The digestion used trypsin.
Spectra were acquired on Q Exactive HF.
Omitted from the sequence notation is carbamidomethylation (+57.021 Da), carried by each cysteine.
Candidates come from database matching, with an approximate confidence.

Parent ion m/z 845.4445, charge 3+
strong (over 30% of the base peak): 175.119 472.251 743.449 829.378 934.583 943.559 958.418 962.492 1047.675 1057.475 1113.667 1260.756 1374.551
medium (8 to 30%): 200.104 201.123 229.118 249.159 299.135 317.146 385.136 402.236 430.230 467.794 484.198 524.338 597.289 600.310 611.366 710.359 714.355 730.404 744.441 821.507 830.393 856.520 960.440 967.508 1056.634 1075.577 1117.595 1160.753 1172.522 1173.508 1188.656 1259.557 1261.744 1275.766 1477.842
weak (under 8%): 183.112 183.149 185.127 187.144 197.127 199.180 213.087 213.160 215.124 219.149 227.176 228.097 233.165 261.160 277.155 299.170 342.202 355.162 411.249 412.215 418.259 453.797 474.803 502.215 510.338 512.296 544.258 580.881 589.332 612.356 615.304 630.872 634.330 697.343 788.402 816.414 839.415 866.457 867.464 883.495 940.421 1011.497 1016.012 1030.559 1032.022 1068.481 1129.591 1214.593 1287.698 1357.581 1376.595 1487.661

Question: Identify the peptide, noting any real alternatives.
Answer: AQVGRVPLLLLDSDVEDNQPAER
Assignment confidence: 0.99
Also possible: none close

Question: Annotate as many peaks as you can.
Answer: 175.119 y1 | 197.127 internal VP | 199.180 internal LL-CO | 200.104 b2 | 201.123 internal LD-CO | 227.176 internal LL | 229.118 internal LD | 299.170 b3 | 342.202 internal LLD | 411.249 b8(2+) | 467.794 b9(2+) | 472.251 y4 | 512.296 b5 | 524.338 b10(2+) | 580.881 b11(2+) | 600.310 y5 | 611.366 b6 | 714.355 y6 | 730.404 b14-H2O(2+) | 821.507 b8 | 829.378 y7 | 934.583 b9 | 940.421 y8-H2O | 958.418 y8 | 962.492 y17(2+) | 1032.022 b19(2+) | 1047.675 b10 | 1057.475 y9 | 1160.753 b11 | 1172.522 y10 | 1259.557 y11 | 1275.766 b12 | 1374.551 y12 | 1477.842 b14 | 1487.661 y13